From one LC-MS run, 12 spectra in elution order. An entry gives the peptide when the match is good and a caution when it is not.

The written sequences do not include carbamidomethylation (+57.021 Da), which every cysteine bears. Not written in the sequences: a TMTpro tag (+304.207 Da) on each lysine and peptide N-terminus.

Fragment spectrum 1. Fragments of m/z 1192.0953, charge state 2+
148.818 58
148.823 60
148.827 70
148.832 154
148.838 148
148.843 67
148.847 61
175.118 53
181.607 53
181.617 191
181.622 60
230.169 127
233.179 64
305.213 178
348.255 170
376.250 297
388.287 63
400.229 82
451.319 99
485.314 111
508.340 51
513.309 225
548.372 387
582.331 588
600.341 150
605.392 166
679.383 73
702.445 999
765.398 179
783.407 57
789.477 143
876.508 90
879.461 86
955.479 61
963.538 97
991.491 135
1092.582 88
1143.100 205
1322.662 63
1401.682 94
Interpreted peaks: cleaved tag at 305.213, a1 at 348.255, b1 at 376.250, y1 at 451.319, a2 at 485.314, b2 at 513.309, y2 at 548.372, b3-H3PO4 at 582.331, y3 at 605.392, b4-H3PO4 at 679.383, y4 at 702.445, y5 at 789.477, y6 at 876.508, b6-H3PO4 at 879.461, y17-H3PO4^2 at 955.479, y7 at 963.538, y8 at 1092.582, precursor-H3PO4^2 at 1143.100, b11-H3PO4 at 1322.662
Assignment: AHS(ph)PAEGASVESSSPGPK (60%); or AHSPAEGAS(ph)VESSSPGPK (40%)
Localization is not certain.
Protein match: Folliculin (FLCN, Q8NFG4) | Residues: 60-77 | Protein's organism: Homo sapiens

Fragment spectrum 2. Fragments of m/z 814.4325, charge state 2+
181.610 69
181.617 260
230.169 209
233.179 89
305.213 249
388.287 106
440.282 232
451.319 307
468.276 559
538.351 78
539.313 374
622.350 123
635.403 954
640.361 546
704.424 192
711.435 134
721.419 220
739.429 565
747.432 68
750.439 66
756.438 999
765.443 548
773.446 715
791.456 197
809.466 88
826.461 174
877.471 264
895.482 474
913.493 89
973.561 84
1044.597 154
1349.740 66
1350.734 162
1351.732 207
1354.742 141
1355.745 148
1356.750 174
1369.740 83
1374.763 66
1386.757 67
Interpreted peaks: cleaved tag at 305.213, a1 at 440.282, y1 at 451.319, b1 at 468.276, y2 at 538.351, b2 at 539.313, b3-H2O at 622.350, y3 at 635.403, b3 at 640.361, y4-H3PO4 at 704.424, a4 at 711.435, b4-H2O at 721.419, b4 at 739.429, precursor-H3PO4^2 at 765.443, y5-H3PO4 at 791.456, b5 at 826.461, b6-H3PO4 at 895.482
Assignment: YATVSS(ph)PSK (99%)
Explained intensity: 58% | Protein match: OTU domain-containing protein 4 (OTUD4, Q01804) | Residues: 541-549 | Protein's organism: Homo sapiens | Order taken from the database: none

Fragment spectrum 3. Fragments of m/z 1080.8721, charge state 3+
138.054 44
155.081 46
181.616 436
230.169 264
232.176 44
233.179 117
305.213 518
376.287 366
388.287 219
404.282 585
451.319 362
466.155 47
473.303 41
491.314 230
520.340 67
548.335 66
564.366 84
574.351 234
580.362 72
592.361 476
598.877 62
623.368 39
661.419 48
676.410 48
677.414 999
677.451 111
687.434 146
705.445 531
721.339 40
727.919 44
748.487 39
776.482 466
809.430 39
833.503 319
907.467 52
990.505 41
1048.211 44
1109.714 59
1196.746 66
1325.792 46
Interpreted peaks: int. GP at 155.081, cleaved tag at 305.213, a1 at 376.287, b1 at 404.282, y1 at 451.319, b2-H2O at 473.303, b2 at 491.314, int. SK at 520.340, a3 at 564.366, b3-H2O at 574.351, y2 at 580.362, b3 at 592.361, y5^2 at 598.877, y3 at 677.414, a4 at 677.451, b4-H2O at 687.434, b4 at 705.445, y7^2 at 727.919, a5 at 748.487, b5 at 776.482, b6 at 833.503, precursor-H3PO4^3 at 1048.211, y4 at 1109.714, y5 at 1196.746, y6 at 1325.792
Assignment: VSTLAGPS(ph)SDDENEEESKPEK (55%); or VSTLAGPSS(ph)DDENEEESKPEK (45%)
Localization is not certain.
Protein match: E3 ubiquitin-protein ligase HECTD1 (HECTD1, Q9ULT8) | Residues: 624-644 | Protein's organism: Homo sapiens

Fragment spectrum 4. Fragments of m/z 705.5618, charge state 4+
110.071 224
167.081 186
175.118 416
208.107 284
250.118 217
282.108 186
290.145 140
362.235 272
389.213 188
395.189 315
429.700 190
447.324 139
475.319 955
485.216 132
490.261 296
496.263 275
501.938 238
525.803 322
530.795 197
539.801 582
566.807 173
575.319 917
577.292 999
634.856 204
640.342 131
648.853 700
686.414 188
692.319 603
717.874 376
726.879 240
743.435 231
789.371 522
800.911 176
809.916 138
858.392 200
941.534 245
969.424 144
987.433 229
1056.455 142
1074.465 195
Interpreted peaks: immonium H at 110.071, y1 at 175.118, y2 at 290.145, b1 at 362.235, y3 at 389.213, y7^2 at 395.189, y8-H3PO4^2 at 429.700, a2 at 447.324, b2 at 475.319, y4 at 490.261, b8-H2O^2 at 530.795, b8^2 at 539.801, b9-NH3^2 at 566.807, b9^2 at 575.319, y5 at 577.292, b10-NH3^2 at 640.342, b10^2 at 648.853, b4 at 686.414, y6 at 692.319, b12-H3PO4^2 at 726.879, b5 at 743.435, y7 at 789.371, y8-H3PO4 at 858.392, b7 at 941.534, y9-H3PO4 at 987.433, y10-H3PO4 at 1074.465
Assignment: GLPNGPTHAFSS(ph)PSES(ph)PDSTVDR (80%); or GLPNGPTHAFS(ph)SPSES(ph)PDSTVDR (15%)
Localization is not certain.
Protein match: Ankyrin repeat domain-containing protein 50 (ANKRD50, Q9ULJ7) | Residues: 1152-1174 | Protein's organism: Homo sapiens

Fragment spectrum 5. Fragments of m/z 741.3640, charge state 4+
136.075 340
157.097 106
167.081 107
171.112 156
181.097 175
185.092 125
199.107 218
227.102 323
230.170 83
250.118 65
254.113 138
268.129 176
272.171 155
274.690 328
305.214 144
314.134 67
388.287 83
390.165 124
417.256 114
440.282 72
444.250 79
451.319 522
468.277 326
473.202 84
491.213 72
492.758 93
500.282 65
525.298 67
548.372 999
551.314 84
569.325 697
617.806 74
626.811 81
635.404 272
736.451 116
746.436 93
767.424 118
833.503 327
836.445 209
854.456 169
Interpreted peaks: immonium Y at 136.075, int. SP-CO at 157.097, int. SP-H2O at 167.081, int. TP-CO at 171.112, int. TP-H2O at 181.097, int. SP at 185.092, int. TP at 199.107, int. PE at 227.102, y2^2 at 274.690, cleaved tag at 305.214, int. SPE at 314.134, int. PEY at 390.165, y5^2 at 417.256, a1 at 440.282, y1 at 451.319, b1 at 468.277, int. PEYT at 491.213, y2 at 548.372, b2-H2O at 551.314, b2 at 569.325, y3 at 635.404, y4 at 736.451, b4 at 767.424, y5 at 833.503, b5-H2O at 836.445, b5 at 854.456
Assignment: YTPTSPSYS(ph)PSSPEYTPTSPK (30%); or YTPTSPSYSPSS(ph)PEYTPTSPK (25%); or YTPTSPSYSPSSPEYT(ph)PTSPK (15%); or YTPTSPS(ph)YSPSSPEYTPTSPK (10%)
Localization is not certain.

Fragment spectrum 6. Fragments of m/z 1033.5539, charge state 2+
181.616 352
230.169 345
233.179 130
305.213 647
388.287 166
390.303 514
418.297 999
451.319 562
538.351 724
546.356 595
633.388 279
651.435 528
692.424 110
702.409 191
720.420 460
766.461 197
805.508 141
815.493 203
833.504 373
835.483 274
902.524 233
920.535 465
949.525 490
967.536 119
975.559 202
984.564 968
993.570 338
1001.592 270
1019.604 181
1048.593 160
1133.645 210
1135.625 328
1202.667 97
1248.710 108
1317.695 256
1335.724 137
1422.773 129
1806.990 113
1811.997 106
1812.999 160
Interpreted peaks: cleaved tag at 305.213, a1 at 390.303, b1 at 418.297, y1 at 451.319, y2 at 538.351, b2 at 546.356, b3 at 633.388, y3 at 651.435, a4 at 692.424, b4-H2O at 702.409, b4 at 720.420, y4 at 766.461, a5 at 805.508, b5-H2O at 815.493, b5 at 833.504, y5-H3PO4 at 835.483, b6-H2O at 902.524, b6 at 920.535, y6-H3PO4 at 949.525, precursor-H3PO4^2 at 984.564, b7-H2O at 1001.592, b7 at 1019.604, y7-H3PO4 at 1048.593, b8 at 1133.645, y8-H3PO4 at 1135.625, b9-H3PO4 at 1202.667, y9-H3PO4 at 1248.710, b10-H3PO4 at 1317.695, y11-H3PO4 at 1422.773
Assignment: IQSSLSVNS(ph)DISK (99%)
Explained intensity: 83% | Protein match: MyoD family inhibitor domain-containing protein (MDFIC, Q9P1T7) | Residues: 135-147 | Protein's organism: Homo sapiens | Order taken from the database: none

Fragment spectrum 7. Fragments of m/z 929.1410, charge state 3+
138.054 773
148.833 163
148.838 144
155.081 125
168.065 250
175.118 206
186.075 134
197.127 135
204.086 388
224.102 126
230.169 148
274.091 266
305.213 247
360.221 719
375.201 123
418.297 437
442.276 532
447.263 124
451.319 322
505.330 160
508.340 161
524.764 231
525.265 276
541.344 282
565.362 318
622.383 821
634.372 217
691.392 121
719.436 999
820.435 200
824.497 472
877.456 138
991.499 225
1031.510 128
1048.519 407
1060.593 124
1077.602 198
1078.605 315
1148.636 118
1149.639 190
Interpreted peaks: y1 at 175.118, cleaved tag at 305.213, b1 at 418.297, y4 at 442.276, y9-H2O^2 at 447.263, b2 at 505.330, y5 at 541.344, b3 at 634.372, b4 at 691.392, b5 at 820.435, y8 at 824.497, b6 at 877.456, b7 at 991.499, b8 at 1048.519, y11-H3PO4 at 1077.602, y12-H3PO4 at 1148.636
Assignment: LSEGEGNGPPPTVAPS(ph)SPSVVPVAR (80%); or LSEGEGNGPPPTVAPSS(ph)PSVVPVAR (20%)
Localization is not certain.
Protein match: TBC1 domain family member 2B (TBC1D2B, Q9UPU7) | Residues: 457-481 | Protein's organism: Homo sapiens

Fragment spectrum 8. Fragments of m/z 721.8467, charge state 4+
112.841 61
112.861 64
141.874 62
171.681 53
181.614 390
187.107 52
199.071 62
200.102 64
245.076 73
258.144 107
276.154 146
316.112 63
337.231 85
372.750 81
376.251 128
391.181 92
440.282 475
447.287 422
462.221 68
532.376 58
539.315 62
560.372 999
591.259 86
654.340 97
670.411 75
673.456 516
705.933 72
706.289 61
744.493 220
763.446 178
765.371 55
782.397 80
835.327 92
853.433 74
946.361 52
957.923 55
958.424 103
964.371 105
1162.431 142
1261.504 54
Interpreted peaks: int. AQ at 200.102, int. DE at 245.076, int. DEA at 316.112, b1 at 376.251, b2 at 447.287, a3 at 532.376, b3 at 560.372, b4 at 673.456, b5 at 744.493
Assignment: AALLAQY(ph)ADVTDEEDEADEK (60%); or AALLAQYADVT(ph)DEEDEADEK (25%)
Localization is not certain.
Protein match: Coiled-coil domain-containing protein 43 (CCDC43, Q96MW1) | Residues: 129-148 | Protein's organism: Homo sapiens

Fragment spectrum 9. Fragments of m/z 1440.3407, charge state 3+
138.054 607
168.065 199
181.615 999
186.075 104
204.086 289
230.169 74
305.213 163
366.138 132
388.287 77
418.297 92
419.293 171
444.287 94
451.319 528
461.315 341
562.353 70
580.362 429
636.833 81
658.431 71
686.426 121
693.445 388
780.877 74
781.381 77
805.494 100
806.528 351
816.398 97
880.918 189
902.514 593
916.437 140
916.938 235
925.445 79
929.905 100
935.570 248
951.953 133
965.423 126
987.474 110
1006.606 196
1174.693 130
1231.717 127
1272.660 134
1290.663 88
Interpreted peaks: cleaved tag at 305.213, y1 at 451.319, b1 at 461.315, y2-H2O at 562.353, y2 at 580.362, b9-H3PO4^2 at 636.833, a3 at 658.431, b3 at 686.426, y3 at 693.445, b11-H3PO4^2 at 780.877, b11-H3PO4^2 isotope at 781.381, y4 at 806.528, b12-H3PO4^2 at 816.398, b13-H3PO4^2 at 880.918, b5-H3PO4 at 902.514, b14-H3PO4^2 at 916.437, b14-H3PO4^2 isotope at 916.938, b13^2 at 929.905, y5 at 935.570, b15-H3PO4^2 at 951.953, b14^2 at 965.423, b16-H3PO4^2 at 987.474, y6 at 1006.606, y8 at 1174.693, y9 at 1231.717, b9-H3PO4 at 1272.660
Assignment: RPQFS(ph)PTGDCQAEAAAAANGTGGEEDDGPAAELLEK (95%)
Explained intensity: 63% | Protein match: HEAT repeat-containing protein 3 (HEATR3, Q7Z4Q2) | Residues: 11-46 | Protein's organism: Homo sapiens | Order taken from the database: P2-Q3, F4-E13, A15-D27, P29-A30

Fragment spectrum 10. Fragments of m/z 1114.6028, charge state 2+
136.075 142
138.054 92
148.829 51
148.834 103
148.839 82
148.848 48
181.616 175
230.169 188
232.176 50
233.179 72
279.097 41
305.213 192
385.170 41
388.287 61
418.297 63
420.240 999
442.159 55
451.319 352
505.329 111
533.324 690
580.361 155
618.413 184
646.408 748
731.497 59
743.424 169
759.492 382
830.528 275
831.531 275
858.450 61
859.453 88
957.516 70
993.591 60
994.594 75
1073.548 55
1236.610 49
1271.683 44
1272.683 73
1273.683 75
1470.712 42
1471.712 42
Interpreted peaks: immonium Y at 136.075, int. YD at 279.097, cleaved tag at 305.213, b1 at 420.240, int. YYD at 442.159, y1 at 451.319, a2 at 505.329, b2 at 533.324, y2 at 580.361, a3 at 618.413, b3 at 646.408, a4 at 731.497, y3 at 743.424, b4 at 759.492, b5 at 830.528, b5 isotope at 831.531, y4 at 858.450, y5 at 957.516, b6 at 993.591, b8 at 1271.683
Assignment: DLLIAYYDVDYEK (99%)
Explained intensity: 77% | Protein match: Protein disulfide-isomerase A3 (PDIA3, P30101) | Residues: 259-271 | Protein's organism: Homo sapiens | Order taken from the database: Y7-D8

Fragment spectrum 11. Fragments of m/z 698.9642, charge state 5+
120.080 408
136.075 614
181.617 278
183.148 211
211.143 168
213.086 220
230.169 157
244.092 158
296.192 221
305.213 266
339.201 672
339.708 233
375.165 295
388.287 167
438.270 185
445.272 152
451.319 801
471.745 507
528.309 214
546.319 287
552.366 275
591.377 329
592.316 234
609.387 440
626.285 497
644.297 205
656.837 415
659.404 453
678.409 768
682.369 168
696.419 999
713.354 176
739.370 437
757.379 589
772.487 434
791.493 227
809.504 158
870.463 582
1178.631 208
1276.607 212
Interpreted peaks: immonium F at 120.080, immonium Y at 136.075, int. PL-CO at 183.148, int. PL at 211.143, int. DQ at 244.092, y3-H2O^2 at 296.192, cleaved tag at 305.213, int. QPL at 339.201, y4-H2O^2 at 339.708, int. PLQV at 438.270, b2-H3PO4 at 445.272, y1 at 451.319, b3-H3PO4 at 546.319, y2 at 552.366, y3-H2O at 591.377, y3 at 609.387, b3-H2O at 626.285, b3 at 644.297, b4-H3PO4 at 659.404, y4-H2O at 678.409, y4 at 696.419, b4-H2O at 739.370, b4 at 757.379, b5-H3PO4 at 772.487, y5-H2O at 791.493, y5 at 809.504, b5 at 870.463, b8-H3PO4 at 1178.631, b8 at 1276.607
Assignment: S(ph)ATLLYDQPLQVFTGSSSSSDLISGTK (90%)
Explained intensity: 80% | Protein match: Erbin (ERBIN, Q96RT1) | Residues: 915-941 | Protein's organism: Homo sapiens | Order taken from the database: S1-T3, Y6-Q8, P9-L22

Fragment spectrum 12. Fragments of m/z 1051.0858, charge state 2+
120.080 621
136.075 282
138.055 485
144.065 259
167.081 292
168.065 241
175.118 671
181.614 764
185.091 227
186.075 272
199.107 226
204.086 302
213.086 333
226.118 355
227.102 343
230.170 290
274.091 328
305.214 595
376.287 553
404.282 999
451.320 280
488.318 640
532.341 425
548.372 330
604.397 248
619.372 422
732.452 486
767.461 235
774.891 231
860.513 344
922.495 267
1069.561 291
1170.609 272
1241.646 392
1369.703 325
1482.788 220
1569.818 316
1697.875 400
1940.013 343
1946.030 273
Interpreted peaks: immonium F at 120.080, y1 at 175.118, cleaved tag at 305.214, a1 at 376.287, b1 at 404.282, y4 at 488.318, b2 at 532.341, b3 at 619.372, b4 at 732.452, b5 at 860.513, y8 at 922.495, y9 at 1069.561, y10 at 1170.609, y11 at 1241.646, y12 at 1369.703, y13 at 1482.788, y14 at 1569.818, y15 at 1697.875
Assignment: VQSLQATFGTFESILR (99%)
Explained intensity: 54% | Protein match: Cytoskeleton-associated protein 4 (CKAP4, Q07065) | Residues: 162-177 | Protein's organism: Homo sapiens | Order taken from the database: G9-E12, S13-L15

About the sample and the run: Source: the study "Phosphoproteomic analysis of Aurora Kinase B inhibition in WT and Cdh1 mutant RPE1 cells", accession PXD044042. Sample species: Homo sapiens. The sample: strain: RPE1; material: cells; tmt mix: wild type and Cdh1 mutant, barasertib and untreated. The proteins had been digested by trypsin. Spectra were recorded on Orbitrap Eclipse using HCD fragmentation.